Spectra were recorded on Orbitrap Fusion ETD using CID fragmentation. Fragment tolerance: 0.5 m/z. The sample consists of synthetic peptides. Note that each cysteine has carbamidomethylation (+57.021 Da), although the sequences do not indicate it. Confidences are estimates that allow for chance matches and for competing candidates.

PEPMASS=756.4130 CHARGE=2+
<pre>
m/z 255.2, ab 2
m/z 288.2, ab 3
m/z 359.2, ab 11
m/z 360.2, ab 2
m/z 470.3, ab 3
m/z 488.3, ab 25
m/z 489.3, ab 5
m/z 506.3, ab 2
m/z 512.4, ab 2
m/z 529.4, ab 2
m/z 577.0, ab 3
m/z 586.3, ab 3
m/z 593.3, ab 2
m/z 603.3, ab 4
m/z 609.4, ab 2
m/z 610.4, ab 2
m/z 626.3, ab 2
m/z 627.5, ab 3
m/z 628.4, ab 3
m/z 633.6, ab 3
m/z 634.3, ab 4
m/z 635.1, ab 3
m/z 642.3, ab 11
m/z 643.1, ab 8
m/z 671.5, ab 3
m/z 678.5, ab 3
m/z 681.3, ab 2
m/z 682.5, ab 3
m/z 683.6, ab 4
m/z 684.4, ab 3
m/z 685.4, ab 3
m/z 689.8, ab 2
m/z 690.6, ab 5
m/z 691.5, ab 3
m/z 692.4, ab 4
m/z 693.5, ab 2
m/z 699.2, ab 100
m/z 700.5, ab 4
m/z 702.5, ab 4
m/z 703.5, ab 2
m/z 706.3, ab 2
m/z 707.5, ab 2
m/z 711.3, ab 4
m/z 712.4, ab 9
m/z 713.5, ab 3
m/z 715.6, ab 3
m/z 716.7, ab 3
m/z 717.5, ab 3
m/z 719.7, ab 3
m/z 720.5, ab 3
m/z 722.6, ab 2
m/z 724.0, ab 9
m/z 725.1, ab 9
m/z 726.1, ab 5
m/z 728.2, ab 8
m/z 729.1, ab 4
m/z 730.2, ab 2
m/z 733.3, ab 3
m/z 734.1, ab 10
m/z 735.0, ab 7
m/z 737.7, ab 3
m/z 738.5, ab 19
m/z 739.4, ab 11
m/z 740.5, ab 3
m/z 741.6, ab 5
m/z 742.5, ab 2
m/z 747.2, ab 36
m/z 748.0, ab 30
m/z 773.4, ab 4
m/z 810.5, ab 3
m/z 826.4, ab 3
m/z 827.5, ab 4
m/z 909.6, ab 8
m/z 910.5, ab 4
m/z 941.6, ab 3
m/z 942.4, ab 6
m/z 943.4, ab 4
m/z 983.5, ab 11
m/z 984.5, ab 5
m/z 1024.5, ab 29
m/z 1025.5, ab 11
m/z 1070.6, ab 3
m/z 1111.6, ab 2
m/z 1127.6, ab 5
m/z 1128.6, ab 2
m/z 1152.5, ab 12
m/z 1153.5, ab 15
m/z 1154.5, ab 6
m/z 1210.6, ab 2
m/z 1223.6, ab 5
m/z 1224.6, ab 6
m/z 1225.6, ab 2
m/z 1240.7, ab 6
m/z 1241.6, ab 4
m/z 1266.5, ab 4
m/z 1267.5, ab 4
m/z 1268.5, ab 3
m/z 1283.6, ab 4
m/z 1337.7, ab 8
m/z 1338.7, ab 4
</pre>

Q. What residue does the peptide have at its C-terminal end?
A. Arginine (R).

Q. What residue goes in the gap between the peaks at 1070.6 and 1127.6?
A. The separation is 57.0, consistent with glycine (G) at residue mass 57.0.

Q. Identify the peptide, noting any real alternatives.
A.
1. DRLGSPLAVDEALR	99%

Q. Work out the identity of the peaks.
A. 288.2 = y_2+; 359.2 = y_3+; 488.3 = y_4+; 603.3 = y_5+; 702.5 = y_6+; 773.4 = y_7+; 983.5 = y_9+; 1070.6 = y_10+; 1127.6 = y_11+; 1240.7 = y_12+; 699.2 = y_13++; 529.4 = b_5+; 626.3 = b_6+; 739.4 = b_7+; 810.5 = b_8+; 909.6 = b_9+; 1024.5 = b_10+; 1153.5 = b_11+; 1224.6 = b_12+; 1337.7 = b_13+; 470.3 = y_4-H2O+; 1223.6 = y_12-NH3+; 255.2 = b_2-NH3+; 747.2 = prec-H2O++; 360.2 = y_3+ 13C; 489.3 = y_4+ 13C; 740.5 = b_7+ 13C; 910.5 = b_9+ 13C; 984.5 = y_9+ 13C; 1025.5 = b_10+ 13C; 1128.6 = y_11+ 13C; 1154.5 = b_11+ 13C; 1225.6 = b_12+ 13C; 1241.6 = y_12+ 13C; 1338.7 = b_13+ 13C

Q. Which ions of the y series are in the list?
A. y2, y3, y4, y5, y6, y7, y9, y10, y11, y12 and y13.

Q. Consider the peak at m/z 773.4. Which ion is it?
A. m/z 773.4: y_7+, the last 7 residues (AVDEALR), charge 1+.

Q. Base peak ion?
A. For m/z 699.2, the assignment is y_13++: the last 13 residues (RLGSPLAVDEALR), charge 2+.

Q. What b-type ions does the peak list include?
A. b5, b6, b7, b8, b9, b10, b11, b12 and b13.